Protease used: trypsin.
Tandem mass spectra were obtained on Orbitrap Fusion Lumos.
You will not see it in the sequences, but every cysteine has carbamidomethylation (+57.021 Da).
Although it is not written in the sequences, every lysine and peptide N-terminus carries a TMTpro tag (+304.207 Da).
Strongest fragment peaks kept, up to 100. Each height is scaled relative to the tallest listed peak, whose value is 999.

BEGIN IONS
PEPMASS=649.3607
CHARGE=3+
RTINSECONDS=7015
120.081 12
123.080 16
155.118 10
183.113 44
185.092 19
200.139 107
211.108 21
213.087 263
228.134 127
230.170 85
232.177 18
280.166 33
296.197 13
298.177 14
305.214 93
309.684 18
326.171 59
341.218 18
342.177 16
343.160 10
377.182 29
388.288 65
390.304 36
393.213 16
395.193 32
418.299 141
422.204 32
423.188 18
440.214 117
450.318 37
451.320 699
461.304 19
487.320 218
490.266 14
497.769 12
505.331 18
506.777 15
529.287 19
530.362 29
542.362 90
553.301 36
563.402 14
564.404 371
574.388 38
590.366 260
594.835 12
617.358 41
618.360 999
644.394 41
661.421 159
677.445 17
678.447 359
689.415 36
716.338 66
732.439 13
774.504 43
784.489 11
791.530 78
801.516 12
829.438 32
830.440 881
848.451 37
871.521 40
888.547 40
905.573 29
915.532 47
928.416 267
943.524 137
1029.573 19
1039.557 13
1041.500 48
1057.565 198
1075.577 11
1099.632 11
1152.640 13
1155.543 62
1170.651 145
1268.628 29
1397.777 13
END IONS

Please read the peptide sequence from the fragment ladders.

The precursor ion at m/z 649.3607 carries charge 3+, so its neutral mass is 1945.060 Da.

We read the y series from the C-terminus, starting from water plus a proton (19.018):
y1 451.320: +432.302 = K(+304.21)
y2 564.404: +113.084 = L/I
y3 678.447: +114.043 = N
y4 791.530: +113.083 = L/I
y5 905.573: +114.043 = N
Step from the last y ion to MH+: 1040.49 = an unread stretch

b ladder from the N-terminus, baseline proton = 1.007:
b1 418.299: +417.292 = L/I with the terminal +304.21
b? 716.338: +298.039 = an unread stretch
b? 928.416: +212.078 = possibly D + P (order not shown)
b? 1041.500: +113.084 = L/I
b? 1155.543: +114.043 = N
b? 1268.628: +113.085 = L/I
MH+ less water exceeds the last b ion by 659.43, corresponding to an unread stretch

Result: L<gap 298.039><gap 212.078>LNLNLK, incomplete where a mass is shown. L = Leu or Ile.

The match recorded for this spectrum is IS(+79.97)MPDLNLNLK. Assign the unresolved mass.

Gap 298.039 -> S(+79.97)M (298.039)
Gap 212.078 -> PD (212.080)
Its calculated mass is 1945.060 Da, and the precursor gives 1945.060.

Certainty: high
Peaks accounted for: internal-PD-CO (185.092) | internal-LN-CO (200.139) | internal-PD (213.087) | internal-LN (228.134) | cleaved tag (305.214) | internal-PDL (326.171) | internal-LNL (341.218) | internal-NLN (342.177) | internal-DLN (343.160) | a1 (390.304) | b1 (418.299) | internal-PDLN (440.214) | y1 (451.320) | b2-H3PO4 (487.320) | internal-PDLNL (553.301) | y2 (564.404) | b3-H3PO4 (618.360) | y3-NH3 (661.421) | y3 (678.447) | b3 (716.338) | y4-NH3 (774.504) | y4 (791.530) | b5-H3PO4 (830.440) | y5-NH3 (888.547) | y5 (905.573) | b5 (928.416) | b6-H3PO4 (943.524) | b6 (1041.500) | b7-H3PO4 (1057.565) | b7 (1155.543) | b8-H3PO4 (1170.651) | b8 (1268.628) | b10-H3PO4 (1397.777)